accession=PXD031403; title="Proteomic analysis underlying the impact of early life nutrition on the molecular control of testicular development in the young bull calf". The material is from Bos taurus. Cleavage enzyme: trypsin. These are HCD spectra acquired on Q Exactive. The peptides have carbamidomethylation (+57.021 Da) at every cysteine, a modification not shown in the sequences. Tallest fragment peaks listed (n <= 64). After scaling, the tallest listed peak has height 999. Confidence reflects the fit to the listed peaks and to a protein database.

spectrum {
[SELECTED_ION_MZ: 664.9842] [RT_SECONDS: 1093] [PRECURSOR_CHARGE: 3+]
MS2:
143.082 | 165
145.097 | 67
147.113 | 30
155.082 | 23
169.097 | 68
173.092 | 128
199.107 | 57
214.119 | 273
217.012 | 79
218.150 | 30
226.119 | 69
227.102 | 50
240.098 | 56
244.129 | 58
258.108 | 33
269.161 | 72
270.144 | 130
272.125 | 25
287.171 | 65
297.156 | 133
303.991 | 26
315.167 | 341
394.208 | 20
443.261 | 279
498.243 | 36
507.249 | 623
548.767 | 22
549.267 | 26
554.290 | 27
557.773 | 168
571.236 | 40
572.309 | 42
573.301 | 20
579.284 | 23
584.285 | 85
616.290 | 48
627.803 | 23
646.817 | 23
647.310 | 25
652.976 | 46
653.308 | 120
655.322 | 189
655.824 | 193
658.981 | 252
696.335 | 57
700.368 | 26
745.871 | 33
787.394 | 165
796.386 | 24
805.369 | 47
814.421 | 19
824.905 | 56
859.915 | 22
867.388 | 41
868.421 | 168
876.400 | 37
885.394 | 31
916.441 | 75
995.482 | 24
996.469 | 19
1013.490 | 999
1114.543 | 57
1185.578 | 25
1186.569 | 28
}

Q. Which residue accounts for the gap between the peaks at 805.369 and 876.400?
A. It works out to 71.031, which fits alanine (A) (residue mass 71.037).

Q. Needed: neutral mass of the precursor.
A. First m/z − 1.00728, then × 3: 1991.931 Da.

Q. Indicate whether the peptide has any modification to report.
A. None.

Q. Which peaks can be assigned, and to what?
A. {"y1": 147.11, "y6": 805.37, "y7": 876.40, "y10 2+": 627.80, "y11 2+": 696.34, "y12 2+": 745.87, "y13 2+": 796.39, "y14 2+": 824.91, "y15 2+": 868.42, "y15 3+": 579.28, "b2": 258.11, "y13-H2O 2+": 787.39, "y15-NH3 2+": 859.92, "b2-H2O": 240.10, "precursor-H2O 3+": 658.98}

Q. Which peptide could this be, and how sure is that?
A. EQSGTVHLQHADEEREK [near certain]
Probably co-isolated: AAATPESQEPQAK (2+), giving b2 143.08, b3 214.12, y2 218.15, b4 315.17, y4 443.26, b9 885.39, y8 916.44, y9 1013.49, y10 1114.54, y11 1185.58